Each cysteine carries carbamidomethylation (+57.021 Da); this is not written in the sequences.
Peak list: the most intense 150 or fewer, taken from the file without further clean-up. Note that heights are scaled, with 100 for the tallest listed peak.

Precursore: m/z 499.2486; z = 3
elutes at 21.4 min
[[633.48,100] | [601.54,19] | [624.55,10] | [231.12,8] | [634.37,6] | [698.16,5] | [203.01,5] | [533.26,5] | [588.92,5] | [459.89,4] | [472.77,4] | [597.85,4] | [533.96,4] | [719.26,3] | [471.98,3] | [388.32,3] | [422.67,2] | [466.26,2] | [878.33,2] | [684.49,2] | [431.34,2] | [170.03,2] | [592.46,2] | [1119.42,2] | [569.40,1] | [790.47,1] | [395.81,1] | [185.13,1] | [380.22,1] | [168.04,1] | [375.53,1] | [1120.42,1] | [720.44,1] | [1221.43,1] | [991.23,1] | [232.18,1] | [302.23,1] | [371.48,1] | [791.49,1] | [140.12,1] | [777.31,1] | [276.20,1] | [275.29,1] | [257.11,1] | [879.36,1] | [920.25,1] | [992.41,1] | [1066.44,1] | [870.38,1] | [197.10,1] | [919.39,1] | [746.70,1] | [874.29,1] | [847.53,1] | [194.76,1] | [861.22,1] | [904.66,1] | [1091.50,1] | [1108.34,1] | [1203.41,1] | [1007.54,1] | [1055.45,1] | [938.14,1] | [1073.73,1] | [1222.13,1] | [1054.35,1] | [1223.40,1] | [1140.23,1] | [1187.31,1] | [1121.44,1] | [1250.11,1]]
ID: TEAEM(ox)KASEDLKK
Assignment confidence: 0.99
Alternatives: none
PTMs: oxidation on M5 | Elemental formula: C61H106N16O25S | Theoretical neutral mass: 1494.7236 Da | Mass error: +0.3 ppm | Cleavages seen: 6 of 12 | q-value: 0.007 | Neutral mass: 1494.724 Da | Stretches of unproven order: M5-A7, S8-D10, L11-K13
Peak identities: 388.32 = y3 +LKK; 719.26 = y6 +SED; 533.26 = y9^2+ +M(ox)KA; 597.85 = y10^2+ +E; 633.48 = y11^2+ +A; 422.67 = y11^3+; 698.16 = y12^2+ +E; 231.12 = b2 +TE; 588.92 = y10-H2O^2+; 624.55 = y11-H2O^2+; 203.01 = a2; 720.44 = y6 13C

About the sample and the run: The origin of the sample is Homo sapiens. Experimental condition: material: gel band from GST pull-down; extract: in-gel tryptic digest of silver-stained SDS-PAGE band. Protease used: trypsin. The peptide ions were fragmented by CID; the mass spectrometer was LTQ FT Ultra. Fragments were measured at unit resolution, so match them within 0.5 m/z.